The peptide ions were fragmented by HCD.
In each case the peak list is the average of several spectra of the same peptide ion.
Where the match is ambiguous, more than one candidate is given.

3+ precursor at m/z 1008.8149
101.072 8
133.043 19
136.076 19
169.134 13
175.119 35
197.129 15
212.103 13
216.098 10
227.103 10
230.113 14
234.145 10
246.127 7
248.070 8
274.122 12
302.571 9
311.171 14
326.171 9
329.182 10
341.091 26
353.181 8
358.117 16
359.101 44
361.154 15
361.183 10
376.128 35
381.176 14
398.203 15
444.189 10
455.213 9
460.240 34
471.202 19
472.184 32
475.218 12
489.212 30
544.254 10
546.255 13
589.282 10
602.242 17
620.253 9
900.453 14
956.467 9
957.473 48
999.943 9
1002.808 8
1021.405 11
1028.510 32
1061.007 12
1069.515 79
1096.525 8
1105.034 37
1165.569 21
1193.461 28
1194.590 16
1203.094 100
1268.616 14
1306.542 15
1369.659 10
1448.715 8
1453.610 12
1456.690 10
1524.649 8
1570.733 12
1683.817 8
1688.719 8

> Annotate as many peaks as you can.
175.119	y1
361.183	y3
900.453	y8
957.473	y9
1028.510	y10
1165.569	y11
1369.659	y13
1456.690	y14
1570.733	y15
1683.817	y16
956.467	y18^2+
1069.515	y20^2+
1105.034	y21^2+
1203.094	y23^2+
1268.616	y24^2+
216.098	b2
376.128	b3
489.212	b4
620.253	b5
1061.007	y20-NH3^2+
1096.525	y21-NH3^2+
358.117	b3-H2O
359.101	b3-NH3
471.202	b4-H2O
472.184	b4-NH3
602.242	b5-H2O
101.072	a1
1002.808	prec-H2O^3+
169.134	internal-PV-CO
197.129	internal-PV
212.103	internal-PN
227.103	internal-PE
246.127	internal-C[Carbamidomethyl]L-CO
248.070	internal-SC[Carbamidomethyl]
274.122	internal-C[Carbamidomethyl]L
311.171	internal-QSI-H2O
326.171	internal-PEV
329.182	internal-QSI
361.154	internal-SC[Carbamidomethyl]L
455.213	internal-PEVE
133.043	Imm-C(cam)

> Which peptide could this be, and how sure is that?
QSC[Carbamidomethyl]LMPVAPEVELNSGFHAGPNQSIADR
Probability: 0.99